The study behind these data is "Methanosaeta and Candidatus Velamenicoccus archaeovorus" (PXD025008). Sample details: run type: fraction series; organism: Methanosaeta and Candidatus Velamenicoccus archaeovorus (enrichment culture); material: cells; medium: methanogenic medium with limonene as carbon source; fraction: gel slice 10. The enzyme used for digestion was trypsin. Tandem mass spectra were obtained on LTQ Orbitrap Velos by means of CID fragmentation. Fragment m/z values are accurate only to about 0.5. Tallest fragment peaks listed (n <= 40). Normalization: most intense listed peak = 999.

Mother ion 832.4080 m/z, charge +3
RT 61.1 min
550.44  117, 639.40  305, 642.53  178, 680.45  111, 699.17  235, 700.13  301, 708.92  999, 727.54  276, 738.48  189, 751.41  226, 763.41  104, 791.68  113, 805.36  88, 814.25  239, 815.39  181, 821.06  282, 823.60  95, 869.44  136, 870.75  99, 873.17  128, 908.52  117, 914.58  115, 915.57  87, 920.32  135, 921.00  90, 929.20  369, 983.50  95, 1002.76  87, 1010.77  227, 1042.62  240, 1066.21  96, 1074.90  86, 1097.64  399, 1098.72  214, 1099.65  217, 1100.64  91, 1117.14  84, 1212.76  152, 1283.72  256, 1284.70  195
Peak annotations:
- 1097.64: y9
- 929.20: b17++
- 639.40: y5
- 700.13: b13++
- 727.54: y13++
- 1283.72: y11
- 1042.62: b9
- 814.25: b15++
- 699.17: y12++
- 1010.77: b18++
- 751.41: b7
- 1099.65: b10
- 1098.72: y9 isotope
- 1284.70: y11 isotope
- 738.48: y6
- 642.53: y11++
- 1212.76: b11
- 869.44: y7
- 873.17: y15++
- 908.52: y16++
- 550.44: b10++
- 914.58: b8
- 791.68: y14++
- 680.45: b6
- 1066.21: b19-H2O++
- 983.50: y8
- 1100.64: b10 isotope
- 1002.76: y18++
Plausible peptides: {"HQLLGMAYQGLN(deam)ANNMVYETVK": 0.55, "HQLLGMAYQGLNAN(deam)NMVYETVK": 0.30, "HQLLGMAYQGLNANN(deam)MVYETVK": 0.05}
The fragments leave the site open.